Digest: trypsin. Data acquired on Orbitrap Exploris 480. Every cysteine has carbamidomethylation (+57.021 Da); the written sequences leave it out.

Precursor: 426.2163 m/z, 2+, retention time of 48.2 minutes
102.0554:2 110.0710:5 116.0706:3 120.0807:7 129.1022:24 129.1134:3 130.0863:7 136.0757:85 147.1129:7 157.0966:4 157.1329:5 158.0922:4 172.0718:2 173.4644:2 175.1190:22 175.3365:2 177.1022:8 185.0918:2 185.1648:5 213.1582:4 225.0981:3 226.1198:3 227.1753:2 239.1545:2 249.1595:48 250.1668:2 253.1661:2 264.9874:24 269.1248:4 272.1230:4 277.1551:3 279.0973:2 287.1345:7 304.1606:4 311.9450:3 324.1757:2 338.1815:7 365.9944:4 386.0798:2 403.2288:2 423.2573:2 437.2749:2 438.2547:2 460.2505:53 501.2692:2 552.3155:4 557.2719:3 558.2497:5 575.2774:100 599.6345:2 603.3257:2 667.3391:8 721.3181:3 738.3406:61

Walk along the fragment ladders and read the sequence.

Precursor: m/z 426.2163; charge: 2+; neutral mass: 850.418 Da.

The y series goes from the C-terminus, and its starting value is water plus a proton (19.018):
y1 175.1190: +156.1012 = R
y2 304.1606: +129.0416 = E
y3 403.2288: +99.0682 = V
y4 460.2505: +57.0217 = G
y5 575.2774: +115.0269 = D
y6 738.3406: +163.0632 = Y
Step from the final y ion to the whole peptide (MH+): 113.08 = L/I

With a calculated mass of 850.418 Da, LYDGVER is the matched peptide. Caveat: nothing in these steps tells L from I.

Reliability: 0.99
Assigned peaks:
175.1190 → y1
304.1606 → y2
403.2288 → y3
460.2505 → y4
575.2774 → y5
738.3406 → y6
277.1551 → b2
158.0922 → y1-NH3
287.1345 → y2-NH3
557.2719 → y5-H2O
558.2497 → y5-NH3
721.3181 → y6-NH3
249.1595 → a2
129.1022 → int GV-CO
157.0966 → int GV
272.1230 → int DGV
279.0973 → int YD
102.0554 → imm E
129.1134 → imm R
136.0757 → imm Y